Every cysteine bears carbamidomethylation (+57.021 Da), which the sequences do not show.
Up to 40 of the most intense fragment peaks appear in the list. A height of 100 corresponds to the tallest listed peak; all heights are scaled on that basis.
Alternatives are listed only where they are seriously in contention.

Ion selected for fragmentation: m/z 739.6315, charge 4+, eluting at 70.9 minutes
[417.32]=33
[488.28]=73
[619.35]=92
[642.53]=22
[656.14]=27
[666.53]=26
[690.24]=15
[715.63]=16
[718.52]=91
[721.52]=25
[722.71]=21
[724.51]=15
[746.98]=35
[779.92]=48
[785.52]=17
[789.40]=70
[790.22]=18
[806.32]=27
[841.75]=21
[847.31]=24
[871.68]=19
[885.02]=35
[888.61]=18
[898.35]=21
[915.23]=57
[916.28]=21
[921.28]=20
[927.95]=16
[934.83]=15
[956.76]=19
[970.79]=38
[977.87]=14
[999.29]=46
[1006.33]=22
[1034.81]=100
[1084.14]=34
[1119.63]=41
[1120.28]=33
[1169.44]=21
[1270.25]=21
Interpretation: GGVIMDVINAEQAKIAEEAGAVAVMALER (confidence 90%)
Modified residues: none; Monoisotopic mass: 2954.5205 Da; Bonds covered: 12 of 28; Protein's organism: Bacillus subtilis; Measured neutral mass: 2954.497 Da
Fragment assignments:
1034.81  b21^2
619.35  y5
718.52  y6
488.28  y4
789.40  y7
915.23  y26^3
999.29  b20^2
1119.63  b23^2
970.79  b19^2
1084.14  b22^2
417.32  y3
806.32  b16^2
1270.25  b26^2
1169.44  b24^2
888.61  y8
790.22  y7 M+1
785.52  b8
724.51  y21^3
934.83  b18^2

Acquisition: Species: Bacillus subtilis subsp. subtilis str. 168. Conditions of this sample: strain: 168 trp+; material: cells (intracellular proteins); extract: Arg-C digest; method: LTQ Orbitrap Elite, CID. Fragmentation = CID. Expect fragment mass errors of up to 0.5 m/z.